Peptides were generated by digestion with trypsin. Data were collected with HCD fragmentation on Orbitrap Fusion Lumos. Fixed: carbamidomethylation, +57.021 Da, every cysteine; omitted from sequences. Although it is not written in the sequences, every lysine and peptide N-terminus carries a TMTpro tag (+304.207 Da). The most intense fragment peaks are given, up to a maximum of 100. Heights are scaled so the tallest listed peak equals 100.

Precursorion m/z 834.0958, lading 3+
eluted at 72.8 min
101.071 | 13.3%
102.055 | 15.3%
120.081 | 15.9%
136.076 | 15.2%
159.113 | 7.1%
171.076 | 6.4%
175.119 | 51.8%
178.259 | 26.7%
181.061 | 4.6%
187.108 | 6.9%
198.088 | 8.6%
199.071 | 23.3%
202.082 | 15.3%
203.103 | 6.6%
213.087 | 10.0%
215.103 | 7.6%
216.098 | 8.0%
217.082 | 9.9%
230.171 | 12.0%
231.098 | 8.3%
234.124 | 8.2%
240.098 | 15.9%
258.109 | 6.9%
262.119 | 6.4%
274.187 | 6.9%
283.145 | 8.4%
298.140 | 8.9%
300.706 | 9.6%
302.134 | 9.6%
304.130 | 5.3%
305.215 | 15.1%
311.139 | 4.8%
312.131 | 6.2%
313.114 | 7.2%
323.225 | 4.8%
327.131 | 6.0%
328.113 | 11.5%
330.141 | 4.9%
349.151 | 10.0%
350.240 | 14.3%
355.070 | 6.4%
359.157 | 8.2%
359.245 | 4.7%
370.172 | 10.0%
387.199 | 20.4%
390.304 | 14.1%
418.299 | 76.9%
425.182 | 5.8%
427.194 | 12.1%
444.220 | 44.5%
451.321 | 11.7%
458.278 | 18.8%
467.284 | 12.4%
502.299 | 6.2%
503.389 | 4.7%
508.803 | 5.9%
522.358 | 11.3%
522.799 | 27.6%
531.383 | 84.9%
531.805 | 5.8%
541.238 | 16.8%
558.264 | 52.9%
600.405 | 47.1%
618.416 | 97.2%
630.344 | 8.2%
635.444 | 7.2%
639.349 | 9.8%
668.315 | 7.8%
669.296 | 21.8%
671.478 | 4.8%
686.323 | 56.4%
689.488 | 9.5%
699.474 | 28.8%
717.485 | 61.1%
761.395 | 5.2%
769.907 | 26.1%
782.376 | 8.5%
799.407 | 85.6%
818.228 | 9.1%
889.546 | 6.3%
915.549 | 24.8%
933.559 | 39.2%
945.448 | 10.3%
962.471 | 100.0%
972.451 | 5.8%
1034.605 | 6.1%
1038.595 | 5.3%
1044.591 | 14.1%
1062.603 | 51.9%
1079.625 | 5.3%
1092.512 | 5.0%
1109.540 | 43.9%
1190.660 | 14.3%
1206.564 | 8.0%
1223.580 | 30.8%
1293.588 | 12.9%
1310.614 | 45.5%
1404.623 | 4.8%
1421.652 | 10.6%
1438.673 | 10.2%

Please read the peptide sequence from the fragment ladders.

Precursor (3+) at m/z 834.0958: neutral mass 2499.266 Da.

y series, C-terminal residue first, counted from water plus a proton (19.018):
y1 175.119: +156.101 = R
y3 387.199: +212.080 = maybe D + P; order not shown
y4 444.220: +57.021 = G
y5 558.264: +114.044 = N
y6 686.323: +128.059 = Q
y7 799.407: +113.084 = L/I
y8 962.471: +163.064 = Y
y9 1109.540: +147.069 = F
y10 1223.580: +114.040 = N
y11 1310.614: +87.034 = S
y12 1438.673: +128.059 = Q
Intact peptide (MH+) less the final y ion: 1061.60 = residues left unassigned

Start at 1.007 (a proton) and follow the b series from the N-terminus:
b1 418.299: +417.292 = L/I with the terminal +304.21
b2 531.383: +113.084 = L/I
b3 618.416: +87.033 = S
b4 717.485: +99.069 = V
b6 933.559: +216.074 = maybe D + T, or E + S; order not shown
b7 1062.603: +129.044 = E
b8 1190.660: +128.057 = Q

Result: LLSV(216.074 Da)EQSNFYLQNG(212.080 Da)R, incomplete where a mass is shown. Read L as L or I.

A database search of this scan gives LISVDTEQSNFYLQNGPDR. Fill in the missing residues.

Gap 216.074 -> DT (216.075)
Gap 212.080 -> PD (212.080)
Its calculated mass is 2499.257 Da, and the precursor gives 2499.266.

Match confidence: 99%
Labelled peaks: 175.119 = y1 +R, 387.199 = y3 +PD, 444.220 = y4 +G, 558.264 = y5 +N, 686.323 = y6 +Q, 799.407 = y7 +L, 962.471 = y8 +Y, 1109.540 = y9 +F, 1223.580 = y10 +N, 1310.614 = y11 +S, 1438.673 = y12 +Q, 418.299 = b1 +L, 531.383 = b2 +I, 618.416 = b3 +S, 717.485 = b4 +V, 933.559 = b6 +DT, 1062.603 = b7 +E, 1190.660 = b8 +Q, 370.172 = y3-NH3, 427.194 = y4-NH3, 541.238 = y5-NH3, 668.315 = y6-H2O, 669.296 = y6-NH3, 782.376 = y7-NH3, 945.448 = y8-NH3, 1092.512 = y9-NH3, 1206.564 = y10-NH3, 1293.588 = y11-NH3, 1421.652 = y12-NH3, 600.405 = b3-H2O, 699.474 = b4-H2O, 915.549 = b6-H2O, 1044.591 = b7-H2O, 390.304 = a1, 503.389 = a2, 689.488 = a4, 1034.605 = a7, 159.113 = internal-SV-CO, 187.108 = internal-SV, 198.088 = internal-QS-H2O, 199.071 = internal-DT-H2O, 202.082 = internal-SN, 203.103 = internal-TE-CO, 213.087 = internal-PD, 215.103 = internal-VD, 216.098 = internal-QS, 217.082 = internal-DT, 231.098 = internal-TE, 234.124 = internal-NF-CO, 240.098 = internal-EQ-H2O, 258.109 = internal-EQ, 262.119 = internal-NF, 283.145 = internal-FY-CO, 302.134 = internal-SVD, 311.139 = internal-FY, 312.131 = internal-QSN-H2O, 330.141 = internal-QSN, 349.151 = internal-SNF, 359.157 = internal-TEQ, 425.182 = internal-NFY, 101.071 = imm(Q), 102.055 = imm(E), 120.081 = imm(F), 136.076 = imm(Y), 305.215 = intact tag